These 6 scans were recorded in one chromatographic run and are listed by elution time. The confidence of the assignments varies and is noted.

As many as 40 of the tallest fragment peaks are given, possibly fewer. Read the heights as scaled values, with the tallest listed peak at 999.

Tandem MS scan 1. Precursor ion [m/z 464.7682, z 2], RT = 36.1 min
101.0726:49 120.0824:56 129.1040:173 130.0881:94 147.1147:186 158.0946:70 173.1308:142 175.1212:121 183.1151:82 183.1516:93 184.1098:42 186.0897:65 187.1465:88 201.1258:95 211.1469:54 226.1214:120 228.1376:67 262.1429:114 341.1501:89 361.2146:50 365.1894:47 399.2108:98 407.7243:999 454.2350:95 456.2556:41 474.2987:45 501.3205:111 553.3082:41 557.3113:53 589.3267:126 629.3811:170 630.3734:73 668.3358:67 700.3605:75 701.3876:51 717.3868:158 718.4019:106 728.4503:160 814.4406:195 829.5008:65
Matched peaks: 147.1147 y1, 262.1429 y2, 361.2146 y3, 474.2987 y4, 589.3267 y5, 717.3868 y6, 814.4406 y7, 407.7243 y7²⁺, 211.1469 b2, 454.2350 b4, 129.1040 y1-H2O, 130.0881 y1-NH3, 700.3605 y6-NH3, 399.2108 y7-NH3²⁺, 183.1516 a2, 226.1214 int. PQ, 341.1501 int. PQD, 553.3082 int. PQDIV, 668.3358 int. PQDIVD, 101.0726 imm(Q)
Possible peptides:
#1 LPQDIVDK via the M+1 peak | very high
Modified residues: none; From protein: Acyl-ACP thioesterase (KII88_08785, A0AB35G1A9); Species: Leuconostoc gelidum; Measured neutral mass: 927.522 Da (M+1 peak); Order taken from the database: none

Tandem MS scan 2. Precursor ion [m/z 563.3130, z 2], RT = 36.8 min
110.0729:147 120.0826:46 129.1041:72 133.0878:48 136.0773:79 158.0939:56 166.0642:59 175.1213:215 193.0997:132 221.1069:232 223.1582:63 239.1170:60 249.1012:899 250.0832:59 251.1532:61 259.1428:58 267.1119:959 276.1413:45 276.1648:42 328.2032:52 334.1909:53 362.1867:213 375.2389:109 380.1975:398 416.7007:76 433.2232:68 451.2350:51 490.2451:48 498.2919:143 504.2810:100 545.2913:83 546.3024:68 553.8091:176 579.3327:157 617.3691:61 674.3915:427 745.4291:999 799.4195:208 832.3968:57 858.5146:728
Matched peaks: 175.1213 y1, 375.2389 y3, 504.2810 y4, 617.3691 y5, 674.3915 y6, 745.4291 y7, 858.5146 y8, 498.2919 y9²⁺, 267.1119 b2, 380.1975 b3, 451.2350 b4, 158.0939 y1-NH3, 259.1428 y2-NH3, 249.1012 b2-H2O, 362.1867 b3-H2O, 433.2232 b4-H2O, 490.2451 b5-H2O, 239.1170 a2, 553.8091 parent-H2O²⁺, 223.1582 int. HI-CO, 251.1532 int. HI, 110.0729 imm(H)
Possible peptides:
#1 EHIAGLEVTR via the M+1 peak | very high
Modified residues: none; From protein: Exopolyphosphatase (KII88_02740, A0AB35FYE3); Species: Leuconostoc gelidum; Measured neutral mass: 1124.611 Da (M+1 peak); Order taken from the database: V8-T9

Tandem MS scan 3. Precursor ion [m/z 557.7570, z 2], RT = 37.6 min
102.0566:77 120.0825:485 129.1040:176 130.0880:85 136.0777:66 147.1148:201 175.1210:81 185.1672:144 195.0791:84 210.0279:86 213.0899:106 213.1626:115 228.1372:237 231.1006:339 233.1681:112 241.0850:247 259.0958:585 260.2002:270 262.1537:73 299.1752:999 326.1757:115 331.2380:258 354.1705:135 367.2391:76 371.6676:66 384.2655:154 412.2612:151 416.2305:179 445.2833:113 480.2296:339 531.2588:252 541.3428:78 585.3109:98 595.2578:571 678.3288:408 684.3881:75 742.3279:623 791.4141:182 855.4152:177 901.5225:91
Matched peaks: 175.1210 y1, 262.1537 y2, 480.2296 y4, 595.2578 y5, 742.3279 y6, 371.6676 y6²⁺, 855.4152 y7, 259.0958 b2, 416.2305 y4-CH4SO, 531.2588 y5-CH4SO, 678.3288 y6-CH4SO, 791.4141 y7-CH4SO, 241.0850 b2-H2O, 354.1705 b3-H2O, 102.0566 a1, 231.1006 a2, 120.0825 imm(F)
Possible peptides:
#1 EEIFDAM[Oxidation]SR via the M+1 peak | very high
Modified residues: oxidation on M7; Measured neutral mass: 1113.499 Da (M+1 peak); Order taken from the database: A6-M7

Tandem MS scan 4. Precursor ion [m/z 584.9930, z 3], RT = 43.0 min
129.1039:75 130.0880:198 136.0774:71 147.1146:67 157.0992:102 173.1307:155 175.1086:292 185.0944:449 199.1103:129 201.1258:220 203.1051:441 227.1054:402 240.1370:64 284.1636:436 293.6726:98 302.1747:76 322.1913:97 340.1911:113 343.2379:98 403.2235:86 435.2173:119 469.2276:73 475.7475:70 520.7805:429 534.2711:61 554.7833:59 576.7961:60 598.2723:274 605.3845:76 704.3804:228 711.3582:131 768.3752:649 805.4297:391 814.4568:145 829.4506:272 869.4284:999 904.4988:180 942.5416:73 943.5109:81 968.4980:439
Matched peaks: no ion series assigned
Possible peptides: none found
Measured neutral mass: 1751.957 Da

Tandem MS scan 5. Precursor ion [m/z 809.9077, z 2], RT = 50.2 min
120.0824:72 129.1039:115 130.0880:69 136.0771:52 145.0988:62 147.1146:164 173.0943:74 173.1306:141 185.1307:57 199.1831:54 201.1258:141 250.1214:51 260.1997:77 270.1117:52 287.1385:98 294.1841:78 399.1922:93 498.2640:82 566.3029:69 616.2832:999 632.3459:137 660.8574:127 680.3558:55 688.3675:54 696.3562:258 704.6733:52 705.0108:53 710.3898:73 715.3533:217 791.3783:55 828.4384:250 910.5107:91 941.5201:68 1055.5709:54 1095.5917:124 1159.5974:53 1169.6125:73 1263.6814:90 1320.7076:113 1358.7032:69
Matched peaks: 147.1146 y1, 616.2832 y6, 715.3533 y7, 828.4384 y8, 941.5201 y9, 1055.5709 y10, 1169.6125 y11, 173.0943 b2, 287.1385 b3, 791.3783 b7, 129.1039 y1-H2O, 130.0880 y1-NH3, 270.1117 b3-NH3, 145.0988 a2, 136.0771 imm(Y)
Possible peptides:
#1 TANYNNILVPMDGS[Dehydrated]K | low
#2 TANYNNILVPMD[Dehydrated]GSK | low
The fragments leave the site open.
From protein: Universal stress protein (KII88_08655, A0AB35G1F1); Species: Leuconostoc gelidum; Measured neutral mass: 1617.801 Da

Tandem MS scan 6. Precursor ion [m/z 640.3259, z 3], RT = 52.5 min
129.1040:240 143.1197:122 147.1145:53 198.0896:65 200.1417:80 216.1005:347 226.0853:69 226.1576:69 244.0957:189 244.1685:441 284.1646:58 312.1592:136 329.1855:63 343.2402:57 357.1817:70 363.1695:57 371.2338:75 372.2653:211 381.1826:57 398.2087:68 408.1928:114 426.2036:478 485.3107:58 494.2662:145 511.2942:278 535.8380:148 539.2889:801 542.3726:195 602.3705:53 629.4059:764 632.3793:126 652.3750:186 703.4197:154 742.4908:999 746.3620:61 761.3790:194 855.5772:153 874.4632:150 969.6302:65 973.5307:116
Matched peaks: 761.3790 y6, 874.4632 y7, 973.5307 y8, 244.0957 b2, 226.0853 b2-H2O, 216.1005 a2
Possible peptides:
#1 NEMTLQDIVIGQTHYR via the M+1 peak | low
#2 NEMTLQ[Deamidated]DIVIGQTHYR | low
Deamidation and a 13C precursor both add about 1 Da.
Measured neutral mass: 1917.956 Da (M+1 peak)

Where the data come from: The sample: material: bacterial cells; medium: meat simulation medium; time: exponential growth phase. The digest was prepared with trypsin. Spectra were recorded on Q Exactive HF-X using HCD fragmentation.